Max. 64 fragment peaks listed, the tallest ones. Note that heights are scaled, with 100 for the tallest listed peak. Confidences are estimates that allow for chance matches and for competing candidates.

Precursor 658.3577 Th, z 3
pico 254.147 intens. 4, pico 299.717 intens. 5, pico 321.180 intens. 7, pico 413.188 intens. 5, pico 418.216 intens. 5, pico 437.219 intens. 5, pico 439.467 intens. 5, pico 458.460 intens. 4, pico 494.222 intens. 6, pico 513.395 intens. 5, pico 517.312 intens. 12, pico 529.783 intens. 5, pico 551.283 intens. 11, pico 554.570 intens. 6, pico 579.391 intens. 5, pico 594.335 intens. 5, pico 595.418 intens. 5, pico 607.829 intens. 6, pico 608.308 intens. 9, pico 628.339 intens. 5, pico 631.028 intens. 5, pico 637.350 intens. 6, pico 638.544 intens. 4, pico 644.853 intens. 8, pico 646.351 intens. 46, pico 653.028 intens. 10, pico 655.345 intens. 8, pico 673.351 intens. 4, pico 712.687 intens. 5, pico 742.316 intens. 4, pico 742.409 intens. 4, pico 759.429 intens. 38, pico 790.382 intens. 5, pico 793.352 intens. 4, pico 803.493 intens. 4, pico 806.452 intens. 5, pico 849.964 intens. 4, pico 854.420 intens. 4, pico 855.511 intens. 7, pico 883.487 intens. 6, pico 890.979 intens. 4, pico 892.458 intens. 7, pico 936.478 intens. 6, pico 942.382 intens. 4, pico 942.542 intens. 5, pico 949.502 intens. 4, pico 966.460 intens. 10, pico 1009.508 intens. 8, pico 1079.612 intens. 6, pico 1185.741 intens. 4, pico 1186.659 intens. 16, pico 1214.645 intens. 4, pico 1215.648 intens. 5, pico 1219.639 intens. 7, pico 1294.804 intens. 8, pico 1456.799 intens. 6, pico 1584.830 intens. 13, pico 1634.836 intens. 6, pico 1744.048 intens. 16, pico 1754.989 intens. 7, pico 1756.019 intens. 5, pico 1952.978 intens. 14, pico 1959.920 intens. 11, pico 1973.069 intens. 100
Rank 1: KRLNLEEW[+31.9898]ILEQLTR
Assignment confidence: 0.90
Calculated mass: 1972.0742 Da; Precursor mass error: -11.6 ppm; Intensity explained: 49%; Backbone bonds with an ion: 7 of 14; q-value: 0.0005; Source protein: Protein phosphatase 1 regulatory subunit 14B (PPP1R14B, Q96C90); Residues: 67-81; Species: Homo sapiens; Observed mass: 1972.051 Da; Residues the ladder does not order: K1-E6, L13-R15
Assignments:
517.31	y4+
551.28	b8++
607.83	b9++
628.34	y5-H2O+
646.35	y5+
742.41	y6-NH3+
759.43	y6+
883.49	b7+
890.98	b14-H2O++
1186.66	a9+
1214.65	b9+
1215.65	b9+ iso1
1219.64	y9+
1456.80	b11+
1584.83	b12+
1973.07	precursor+

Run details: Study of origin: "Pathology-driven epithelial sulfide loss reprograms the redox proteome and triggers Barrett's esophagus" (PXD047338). Taxonomy: Homo sapiens. Conditions of this sample: material: esophageal biopsy. Protein digestion was performed with trypsin. The data come from timsTOF Pro 2.